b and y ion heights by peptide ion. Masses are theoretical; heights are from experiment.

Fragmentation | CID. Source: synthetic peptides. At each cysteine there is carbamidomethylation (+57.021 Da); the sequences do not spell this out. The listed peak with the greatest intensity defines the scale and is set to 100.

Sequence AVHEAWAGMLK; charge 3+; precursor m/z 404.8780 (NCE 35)
147.113	11	y(1)
171.113	6	b(2)
196.122	1	y(3)^2+
219.111	3	b(4)^2+
224.633	8	y(4)^2+
254.629	3	b(5)^2+
260.152	32	y(5)^2+
260.197	32	y(2)
308.172	4	b(3)
347.669	90	b(6)^2+
353.191	12	y(6)^2+
383.188	97	b(7)^2+
391.237	12	y(3)
437.214	5	b(4)
448.259	100	y(4)
453.231	2	y(8)^2+
477.219	8	b(9)^2+
508.251	21	b(5)
519.296	67	y(5)
521.761	14	y(9)^2+
571.295	4	y(10)^2+
694.331	18	b(6)
705.375	4	y(6)
765.368	3	b(7)
776.412	1	y(7)
822.389	1	b(8)
953.430	1	b(9)

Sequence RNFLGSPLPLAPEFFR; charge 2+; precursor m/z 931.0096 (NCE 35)
271.151	1	b(2)
322.187	1	y(2)
418.220	4	b(3)
443.251	1	b(8)^2+
469.256	19	y(3)
491.777	1	b(9)^2+
531.304	5	b(4)
545.308	1	y(9)^2+
548.319	1	b(10)^2+
588.325	3	b(5)
598.298	3	y(4)
632.364	4	b(12)^2+
637.351	2	y(11)^2+
665.861	3	y(12)^2+
675.357	8	b(6)
695.351	19	y(5)
722.403	1	y(13)^2+
766.388	13	y(6)
770.420	2	b(14)^2+
772.410	3	b(7)
795.938	100	y(14)^2+
852.959	2	y(15)^2+
879.472	7	y(7)
885.494	26	b(8)
976.525	16	y(8)
982.547	2	b(9)
1089.609	3	y(9)
1095.631	8	b(10)
1166.668	35	b(11)
1186.662	18	y(10)
1263.721	2	b(12)
1273.694	5	y(11)
1330.715	9	y(12)
1392.763	18	b(13)
1443.799	5	y(13)
1539.832	3	b(14)
1590.868	4	y(14)
1686.900	7	b(15)
1704.911	8	y(15)

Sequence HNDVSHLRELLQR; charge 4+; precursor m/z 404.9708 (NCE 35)
152.092	1	y(2)^2+
175.119	5	y(1)
184.072	1	b(3)^2+
208.634	2	y(3)^2+
233.606	2	b(4)^2+
252.109	7	b(2)
265.176	1	y(4)^2+
268.465	3	b(7)^3+
272.168	1	y(6)^3+
277.122	7	b(5)^2+
303.178	15	y(2)
309.863	1	y(7)^3+
320.498	5	b(8)^3+
345.651	11	b(6)^2+
355.549	92	y(8)^3+
363.513	16	b(9)^3+
367.136	63	b(3)
384.560	36	y(9)^3+
401.207	1	b(10)^3+
407.748	1	y(6)^2+
416.262	10	y(3)
417.582	79	y(10)^3+
438.902	5	b(11)^3+
455.925	11	y(11)^3+
464.290	69	y(7)^2+
466.204	21	b(4)
480.244	2	b(8)^2+
481.588	3	b(12)^3+
493.939	29	y(12)^3+
529.346	5	y(4)
532.820	100	y(8)^2+
544.765	4	b(9)^2+
553.237	11	b(5)
576.336	77	y(9)^2+
601.307	8	b(10)^2+
625.870	13	y(10)^2+
657.849	6	b(11)^2+
658.388	6	y(5)
683.383	3	y(11)^2+
690.295	1	b(6)
721.879	1	b(12)^2+
803.379	1	b(7)
959.481	1	b(8)
1088.523	1	b(9)

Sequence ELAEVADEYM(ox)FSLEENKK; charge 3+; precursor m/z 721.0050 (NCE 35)
243.134	2	b(2)
275.208	1	y(2)
314.171	1	b(3)
324.172	1	y(5)^2+
380.714	1	y(6)^2+
389.251	1	y(3)
424.230	1	y(7)^2+
443.214	2	b(4)
518.293	1	y(4)
542.282	2	b(5)
571.282	1	y(9)^2+
613.319	1	b(6)
647.336	1	y(5)
652.813	3	y(10)^2+
728.346	1	b(7)
760.420	1	y(6)
774.848	30	y(12)^2+
810.367	100	y(13)^2+
847.452	1	y(7)
857.389	1	b(8)
859.901	68	y(14)^2+
924.422	16	y(15)^2+
994.520	1	y(8)
1007.951	1	b(17)^2+
1020.452	1	b(9)
1304.619	1	y(10)
1314.556	1	b(11)
1514.672	1	b(13)

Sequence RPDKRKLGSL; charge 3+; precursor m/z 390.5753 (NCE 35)
132.102	1	y(1)
185.098	1	b(3)^2+
219.134	1	y(2)
249.145	1	b(4)^2+
254.161	2	b(2)
259.171	1	y(5)^2+
276.155	1	y(3)
327.196	1	b(5)^2+
337.221	1	y(6)^2+
369.188	58	b(3)
391.243	1	b(6)^2+
401.269	100	y(7)^2+
447.785	1	b(7)^2+
458.782	1	y(8)^2+
476.296	1	b(8)^2+
497.283	1	b(4)
507.309	1	y(9)^2+
517.334	1	y(5)
519.812	1	b(9)^2+
653.384	1	b(5)
673.436	1	y(6)
801.531	1	y(7)
916.557	1	y(8)

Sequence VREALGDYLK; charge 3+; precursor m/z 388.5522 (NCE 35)
128.592	1	b(2)^2+
147.113	2	y(1)
193.113	1	b(3)^2+
212.134	1	y(3)^2+
228.632	6	b(4)^2+
256.177	3	b(2)
260.197	3	y(2)
269.647	4	y(4)^2+
285.174	42	b(5)^2+
298.158	30	y(5)^2+
313.685	8	b(6)^2+
354.700	13	y(6)^2+
371.198	7	b(7)^2+
385.219	1	b(3)
423.260	11	y(3)
452.730	2	b(8)^2+
454.740	1	y(8)^2+
456.257	43	b(4)
509.272	2	b(9)^2+
532.790	2	y(9)^2+
538.287	11	y(4)
569.341	22	b(5)
595.309	100	y(5)
626.362	2	b(6)
708.393	4	y(6)
741.389	1	b(7)
779.430	1	y(7)
904.452	1	b(8)
908.472	1	y(8)

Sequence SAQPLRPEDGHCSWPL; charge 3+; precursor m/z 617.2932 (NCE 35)
229.155	10	y(2)
287.135	3	b(3)
327.190	1	b(6)^2+
384.188	1	b(4)
400.181	1	y(6)^2+
415.234	1	y(3)
428.692	1	y(7)^2+
440.238	1	b(8)^2+
486.206	1	y(8)^2+
497.272	1	b(5)
502.266	1	y(4)
526.262	1	b(10)^2+
550.727	1	y(9)^2+
599.253	5	y(10)^2+
653.373	1	b(6)
662.297	1	y(5)
674.807	1	b(12)^2+
677.304	2	y(11)^2+
718.323	2	b(13)^2+
733.846	1	y(12)^2+
782.372	100	y(13)^2+
799.356	1	y(6)
811.362	68	b(14)^2+
846.402	11	y(14)^2+
856.377	1	y(7)
859.889	1	b(15)^2+
879.468	1	b(8)
881.920	1	y(15)^2+
971.404	1	y(8)
994.495	1	b(9)
1051.517	1	b(10)
1100.447	1	y(9)
1197.499	1	y(10)
1348.606	1	b(12)

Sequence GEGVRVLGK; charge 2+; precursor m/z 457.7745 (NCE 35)
147.113	6	y(1)
187.071	13	b(2)
204.134	22	y(2)
244.093	5	b(3)
250.135	1	b(5)^2+
286.698	1	y(5)^2+
317.218	7	y(3)
336.232	3	y(6)^2+
343.161	2	b(4)
356.211	3	b(7)^2+
364.742	100	y(7)^2+
384.722	1	b(8)^2+
416.287	6	y(4)
429.264	11	y(8)^2+
499.262	6	b(5)
572.388	16	y(5)
598.331	11	b(6)
671.456	4	y(6)
711.415	60	b(7)
728.478	36	y(7)
768.436	38	b(8)
857.520	1	y(8)

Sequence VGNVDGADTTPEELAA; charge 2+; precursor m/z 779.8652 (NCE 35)
271.140	2	b(3)
274.176	2	y(3)
370.208	5	b(4)
403.219	3	y(4)
485.235	10	b(5)
532.261	1	y(5)
542.257	3	b(6)
613.294	22	b(7)
629.314	96	y(6)
728.321	14	b(8)
730.362	33	y(7)
829.369	33	b(9)
831.409	10	y(8)
930.416	100	b(10)
946.436	35	y(9)
1017.474	2	y(10)
1027.469	2	b(11)
1074.495	9	y(11)
1156.512	5	b(12)
1189.522	7	y(12)
1285.554	32	b(13)
1288.590	2	y(13)
1398.638	14	b(14)
1459.655	1	y(15)

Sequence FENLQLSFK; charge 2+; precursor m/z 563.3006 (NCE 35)
247.652	1	y(4)^2+
277.118	33	b(2)
294.181	10	y(2)
311.682	1	y(5)^2+
368.224	1	y(6)^2+
381.213	27	y(3)
391.161	10	b(3)
425.245	1	y(7)^2+
489.766	1	y(8)^2+
494.297	21	y(4)
504.245	10	b(4)
622.356	25	y(5)
632.304	9	b(5)
735.440	16	y(6)
745.388	11	b(6)
832.420	8	b(7)
849.483	100	y(7)
978.525	6	y(8)
979.488	4	b(8)